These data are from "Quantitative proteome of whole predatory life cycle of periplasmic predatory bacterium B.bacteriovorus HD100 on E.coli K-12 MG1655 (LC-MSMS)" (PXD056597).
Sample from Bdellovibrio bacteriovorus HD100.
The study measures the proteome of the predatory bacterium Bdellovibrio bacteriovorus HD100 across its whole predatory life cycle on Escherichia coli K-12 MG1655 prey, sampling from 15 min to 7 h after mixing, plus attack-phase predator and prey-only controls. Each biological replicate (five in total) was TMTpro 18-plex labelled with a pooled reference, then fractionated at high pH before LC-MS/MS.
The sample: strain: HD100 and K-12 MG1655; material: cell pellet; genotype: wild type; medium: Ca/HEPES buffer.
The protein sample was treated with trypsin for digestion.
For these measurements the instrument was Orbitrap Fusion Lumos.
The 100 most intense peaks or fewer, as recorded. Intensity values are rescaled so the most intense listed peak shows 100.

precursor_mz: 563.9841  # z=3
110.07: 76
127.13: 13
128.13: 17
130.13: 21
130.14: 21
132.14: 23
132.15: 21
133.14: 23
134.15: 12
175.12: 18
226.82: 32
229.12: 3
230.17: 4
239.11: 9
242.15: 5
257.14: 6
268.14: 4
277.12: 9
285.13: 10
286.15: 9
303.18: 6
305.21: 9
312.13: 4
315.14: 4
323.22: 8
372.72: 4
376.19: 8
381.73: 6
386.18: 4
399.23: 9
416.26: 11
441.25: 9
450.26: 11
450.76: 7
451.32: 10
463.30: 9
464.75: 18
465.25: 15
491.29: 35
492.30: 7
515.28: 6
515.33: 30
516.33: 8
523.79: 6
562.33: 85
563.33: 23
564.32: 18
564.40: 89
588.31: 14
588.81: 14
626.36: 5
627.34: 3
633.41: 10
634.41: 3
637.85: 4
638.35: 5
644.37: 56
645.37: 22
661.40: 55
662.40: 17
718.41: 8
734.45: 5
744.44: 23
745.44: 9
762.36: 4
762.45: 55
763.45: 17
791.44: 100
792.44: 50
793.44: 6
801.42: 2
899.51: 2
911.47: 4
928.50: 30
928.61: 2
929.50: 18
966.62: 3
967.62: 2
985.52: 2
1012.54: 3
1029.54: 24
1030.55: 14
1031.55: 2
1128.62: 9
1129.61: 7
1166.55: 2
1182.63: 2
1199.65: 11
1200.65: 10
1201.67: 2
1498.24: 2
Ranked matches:
1. [+304.2071]-WAVTHFEVLQR (99%)
Mods: a TMTpro tag on the N-terminus | Calculated mass: 1688.9323 Da | Intensity explained: 84% | Cleavages seen: 10 of 10 | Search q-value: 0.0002 | Source protein: Pseudouridine synthase (rluD, Q6MGX8) | Protein positions: 211-221 | Observed mass: 1688.930 Da | Residues the ladder does not order: none
Interpreted peaks:
791.44	y(6)
562.33	b(2)
110.07	Imm-H
644.37	y(5)
661.40	b(3)
762.45	b(4)
792.44	y(6) 13C
491.29	b(1)
515.33	y(4)
928.50	y(7)
1029.54	y(8)
133.14	reporter ion
744.44	b(4)-H2O
132.14	reporter ion
563.33	b(2) 13C
645.37	y(5) 13C
132.15	reporter ion
130.13	reporter ion
130.14	reporter ion
175.12	y(1)
464.75	y(7)^2
929.50	y(7) 13C
763.45	b(4) 13C
662.40	b(3) 13C
128.13	reporter ion
465.25	y(7)^2 13C
1030.55	y(8) 13C
588.31	b(7)^2
588.81	b(7)^2 13C
127.13	reporter ion
134.15	reporter ion
450.26	b(5)^2
416.26	y(3)
1199.65	y(10)
285.13	int(HF)
1200.65	y(10) 13C
633.41	a(3)
277.12	int(FE)
239.11	int(TH)
286.15	y(2)-NH3
305.21	cleaved tag
441.25	b(5)-H2O^2
1128.62	y(9)
399.23	y(3)-NH3
745.44	b(4)-H2O 13C
463.30	a(1)
376.19	int(FEV)
516.33	y(4) 13C
492.30	b(1) 13C
450.76	b(5)^2 13C
515.28	y(8)^2
257.14	int(HF-CO)
523.79	b(6)^2
793.44	y(6) 13C2
303.18	y(2)
734.45	a(4)
638.35	b(8)^2 13C
626.36	y(5)-H2O
242.15	int(LQ)
637.85	b(8)^2
911.47	y(7)-NH3
386.18	int(THF)
229.12	int(EV)
634.41	a(3) 13C
627.34	y(5)-NH3
1031.55	y(8) 13C2
1182.63	y(10)-NH3